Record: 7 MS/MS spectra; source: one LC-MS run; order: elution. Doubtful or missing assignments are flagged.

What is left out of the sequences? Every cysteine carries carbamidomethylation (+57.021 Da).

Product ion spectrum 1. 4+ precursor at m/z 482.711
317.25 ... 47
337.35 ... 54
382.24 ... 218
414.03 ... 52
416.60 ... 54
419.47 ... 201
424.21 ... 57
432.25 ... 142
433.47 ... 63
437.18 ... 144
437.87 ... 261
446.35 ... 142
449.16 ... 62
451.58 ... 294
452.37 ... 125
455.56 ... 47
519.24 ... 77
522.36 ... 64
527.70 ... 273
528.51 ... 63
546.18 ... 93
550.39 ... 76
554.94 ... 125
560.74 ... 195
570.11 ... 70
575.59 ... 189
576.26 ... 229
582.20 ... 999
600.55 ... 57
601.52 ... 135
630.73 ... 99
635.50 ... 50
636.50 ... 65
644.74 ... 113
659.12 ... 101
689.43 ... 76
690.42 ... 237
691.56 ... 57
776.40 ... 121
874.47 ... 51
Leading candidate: SPPGLCN(deam)M(ox)YQDGHHAAR
Match probability: 0.55
Next best: SPP(ox)GLCN(deam)MYQDGHHAAR (0.35)
Fragment assignments, taking the likeliest candidate:
y3: 317.25
y7++: 382.24
y8++: 446.35
y9++: 527.70
y10++: 601.52
y11++: 659.12
y15+++: 582.20
y4-NH3 or y8-H2O++: 437.18

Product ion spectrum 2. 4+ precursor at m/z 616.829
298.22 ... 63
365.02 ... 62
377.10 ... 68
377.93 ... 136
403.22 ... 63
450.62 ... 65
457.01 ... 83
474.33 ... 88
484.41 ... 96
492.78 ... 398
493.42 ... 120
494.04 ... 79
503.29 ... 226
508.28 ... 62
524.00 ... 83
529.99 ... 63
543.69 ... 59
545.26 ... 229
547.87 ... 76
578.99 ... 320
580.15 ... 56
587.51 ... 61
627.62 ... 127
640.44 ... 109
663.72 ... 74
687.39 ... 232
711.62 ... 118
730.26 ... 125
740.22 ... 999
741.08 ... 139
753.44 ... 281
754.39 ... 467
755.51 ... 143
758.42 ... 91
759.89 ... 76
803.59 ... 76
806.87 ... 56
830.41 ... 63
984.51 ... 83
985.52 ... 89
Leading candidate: KTSDPTEKVVAPPQPEAAAAAAGQK selected as M+2
Match probability: 0.95
Next best: KTSDPTEKVVAPPQ(deam)PEAAAAAAGQK selected as M+1 (0.05)
Share of listed intensity explained: 46%
Fragment assignments, taking the likeliest candidate:
y4: 403.22
y5: 474.33
y6: 545.26
y8: 687.39
y9: 758.42
y11: 984.51
y11++: 492.78
b11++: 578.99
b12++: 627.62
b14++: 740.22
y12-H2O++: 547.87

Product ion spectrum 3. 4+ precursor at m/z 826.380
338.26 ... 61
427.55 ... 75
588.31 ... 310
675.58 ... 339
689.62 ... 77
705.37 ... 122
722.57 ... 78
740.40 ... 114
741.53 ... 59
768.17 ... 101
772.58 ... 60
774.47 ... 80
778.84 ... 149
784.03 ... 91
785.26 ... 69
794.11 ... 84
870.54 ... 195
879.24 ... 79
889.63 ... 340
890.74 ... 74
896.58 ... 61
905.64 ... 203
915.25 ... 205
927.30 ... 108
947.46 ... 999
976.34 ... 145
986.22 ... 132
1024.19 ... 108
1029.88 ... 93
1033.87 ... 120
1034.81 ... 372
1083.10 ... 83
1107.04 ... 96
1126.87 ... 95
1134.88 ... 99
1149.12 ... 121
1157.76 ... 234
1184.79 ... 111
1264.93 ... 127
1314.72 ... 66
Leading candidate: AEFDPGQDTYQ(deam)HPPKDSSGQQVDVSPTSQR
Match probability: 0.25
Next best: AEFDPGQ(deam)DTYQHPPKDSSGQQVDVSPTSQR (0.20); AEFDPGQDTYQHPPKDSSGQQVDVSPTSQR selected as M+1 (0.10); AEFDPGQDTYQHPPKDSSGQ(deam)QVDVSPTSQR (0.10); none of these (0.35)
Fragment assignments, taking the likeliest candidate:
y5: 588.31
y6: 675.58
y6++: 338.26
y7: 774.47
y8: 889.63
y24+++: 896.58
y27+++: 986.22
y28+++: 1034.81
b21+++: 772.58
b24++: 1314.72
b16-H2O++: 905.64
b21-H2O++: 1149.12
y8 13C: 890.74

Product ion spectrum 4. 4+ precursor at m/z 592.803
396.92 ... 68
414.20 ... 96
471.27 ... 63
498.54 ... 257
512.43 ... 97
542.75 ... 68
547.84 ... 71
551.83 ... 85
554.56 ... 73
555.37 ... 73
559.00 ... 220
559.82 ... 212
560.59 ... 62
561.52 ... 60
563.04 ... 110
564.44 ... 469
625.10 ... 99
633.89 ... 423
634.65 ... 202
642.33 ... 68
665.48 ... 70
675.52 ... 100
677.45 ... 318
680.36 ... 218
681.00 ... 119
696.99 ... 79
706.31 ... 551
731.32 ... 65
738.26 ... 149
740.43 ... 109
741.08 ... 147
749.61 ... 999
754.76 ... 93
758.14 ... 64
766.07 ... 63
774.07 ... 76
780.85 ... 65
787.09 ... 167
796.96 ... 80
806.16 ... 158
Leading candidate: DTKKWVLSGSN(deam)GVTRPEYSSR
Match probability: 0.90
Share of listed intensity explained: 52%
Fragment assignments:
y4: 512.43
y6: 738.26
y8++: 498.54
y9++: 547.84
y11++: 633.89
y12++: 677.45
y13++: 706.31
y14++: 749.61
y15++: 806.16
y18+++: 675.52
b10++: 551.83
b5-NH3: 642.33
b6-H2O or y14-H2O++: 740.43

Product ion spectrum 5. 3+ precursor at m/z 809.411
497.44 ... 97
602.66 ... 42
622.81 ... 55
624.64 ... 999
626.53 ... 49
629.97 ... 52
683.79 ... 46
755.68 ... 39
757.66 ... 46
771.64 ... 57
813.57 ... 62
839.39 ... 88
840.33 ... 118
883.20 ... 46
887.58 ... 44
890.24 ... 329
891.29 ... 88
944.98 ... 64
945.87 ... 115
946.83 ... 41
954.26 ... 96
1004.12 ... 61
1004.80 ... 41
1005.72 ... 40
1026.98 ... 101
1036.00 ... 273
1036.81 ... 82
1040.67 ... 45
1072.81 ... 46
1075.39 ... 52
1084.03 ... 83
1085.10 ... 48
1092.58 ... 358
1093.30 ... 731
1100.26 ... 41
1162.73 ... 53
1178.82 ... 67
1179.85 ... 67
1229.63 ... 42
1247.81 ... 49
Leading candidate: IKNYQTAPFDSRFPNQNQTR selected as M+1
Match probability: 0.75
Next best: none of these (0.25)
Fragment assignments:
y8: 1004.80
y10: 1247.81
y10++: 624.64
y12++: 755.68
y15++: 890.24
y16++: 954.26
y18++: 1092.58
b10: 1178.82
y14++ or y7-H2O: 839.39
b16-H2O++ or y16-NH3++: 945.87
y17-H2O++ or y17-NH3++: 1026.98

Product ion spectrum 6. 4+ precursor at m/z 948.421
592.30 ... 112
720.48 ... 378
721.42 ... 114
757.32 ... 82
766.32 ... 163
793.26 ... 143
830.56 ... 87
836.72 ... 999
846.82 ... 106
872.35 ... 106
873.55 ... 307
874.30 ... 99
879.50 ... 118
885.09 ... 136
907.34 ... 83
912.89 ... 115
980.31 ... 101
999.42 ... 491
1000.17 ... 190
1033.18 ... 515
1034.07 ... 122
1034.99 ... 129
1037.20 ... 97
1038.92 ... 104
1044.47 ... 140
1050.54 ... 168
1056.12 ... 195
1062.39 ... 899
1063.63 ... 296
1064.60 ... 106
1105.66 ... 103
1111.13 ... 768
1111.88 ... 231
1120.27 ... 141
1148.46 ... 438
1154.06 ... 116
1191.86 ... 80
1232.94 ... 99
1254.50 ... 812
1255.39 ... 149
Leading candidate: MSLEFSTGDSTQPNGGLSHTGTPKPAGAPMDQ(deam)PCCR
Match probability: 0.40
Next best: MSLEFSTGDSTQPN(deam)GGLSHTGTPKPAGAPMDQPCCR (0.30); none of these (0.30)
Fragment assignments, taking the likeliest candidate:
y4: 592.30
y16++: 872.35
y19++: 1034.99
y21++: 1120.27
y22++: 1148.46
y22+++: 766.32
y24++: 1254.50
y24+++: 836.72
y26+++: 912.89
y29+++: 999.42
y30+++: 1033.18
y33+++: 1154.06
y34+++: 1191.86
y32+++ or y21-H2O++: 1111.13

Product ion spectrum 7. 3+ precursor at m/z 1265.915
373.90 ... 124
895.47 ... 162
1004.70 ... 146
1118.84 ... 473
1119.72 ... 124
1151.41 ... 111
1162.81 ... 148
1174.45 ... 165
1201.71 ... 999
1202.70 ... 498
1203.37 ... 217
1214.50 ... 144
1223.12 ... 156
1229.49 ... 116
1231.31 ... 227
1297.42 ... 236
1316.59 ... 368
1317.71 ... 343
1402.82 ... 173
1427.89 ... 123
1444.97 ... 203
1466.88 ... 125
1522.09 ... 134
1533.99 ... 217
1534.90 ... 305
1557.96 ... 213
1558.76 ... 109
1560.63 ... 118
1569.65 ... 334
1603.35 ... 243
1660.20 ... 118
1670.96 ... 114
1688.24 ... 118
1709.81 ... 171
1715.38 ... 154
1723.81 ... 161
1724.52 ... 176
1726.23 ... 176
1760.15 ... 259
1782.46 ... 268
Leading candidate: MVLGGAQADDAGTYHCTATEWIQDPDGSWAQIAEK selected as M+3
Match probability: 0.45
Next best: MVLGGAQADDAGTYHCTATEWIQ(deam)DPDGSWAQIAEK selected as M+2 (0.05); none of these (0.50)
Fragment assignments, taking the likeliest candidate:
y11: 1201.71
y12: 1316.59
y13: 1444.97
y14: 1557.96
b21++: 1118.84
b26++: 1402.82
b30++: 1603.35
b32++: 1723.81
y13-NH3: 1427.89
y11 13C: 1202.70
y12 13C: 1317.71

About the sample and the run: Source organism: Bos taurus. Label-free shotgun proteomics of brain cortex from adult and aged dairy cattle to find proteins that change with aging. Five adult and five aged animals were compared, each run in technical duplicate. Sample conditions: material: brain cortex; health: healthy; treatment: adult (7-12 years). The proteins had been digested by trypsin. The fragmentation method was CID, and the measurements were made on LTQ Orbitrap. Fragments were measured at unit resolution, so match them within 0.5 m/z.